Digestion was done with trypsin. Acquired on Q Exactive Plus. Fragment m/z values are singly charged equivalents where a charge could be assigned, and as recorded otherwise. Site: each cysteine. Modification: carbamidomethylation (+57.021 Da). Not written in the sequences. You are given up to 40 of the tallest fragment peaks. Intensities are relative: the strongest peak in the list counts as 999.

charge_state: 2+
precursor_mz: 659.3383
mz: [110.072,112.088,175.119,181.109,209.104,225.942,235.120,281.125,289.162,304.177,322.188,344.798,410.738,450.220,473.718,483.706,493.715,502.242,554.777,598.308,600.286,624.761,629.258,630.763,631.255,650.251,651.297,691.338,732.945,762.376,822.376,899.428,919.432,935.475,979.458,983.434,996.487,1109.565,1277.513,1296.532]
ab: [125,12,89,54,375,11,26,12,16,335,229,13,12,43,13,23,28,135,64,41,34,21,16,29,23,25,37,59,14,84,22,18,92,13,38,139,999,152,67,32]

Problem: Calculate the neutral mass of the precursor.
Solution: 1316.662 Da, from (m/z − 1.00728) × 2.

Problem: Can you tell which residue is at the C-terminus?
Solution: The residue is arginine (R).

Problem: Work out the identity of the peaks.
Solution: y(1) at 175.119 | y(6) at 691.338 | y(7) at 762.376 | y(8) at 899.428 | y(8)²⁺ at 450.220 | y(9) at 996.487 | y(10) at 1109.565 | b(2) at 209.104 | b(3) at 322.188 | y(9)-NH3 at 979.458 | b(3)-H2O at 304.177 | a(2) at 181.109 | int. PH at 235.120 | immonium H at 110.072 | immonium R-NH3 at 112.088

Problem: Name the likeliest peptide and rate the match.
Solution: HAIPHAGHNAHR - very strong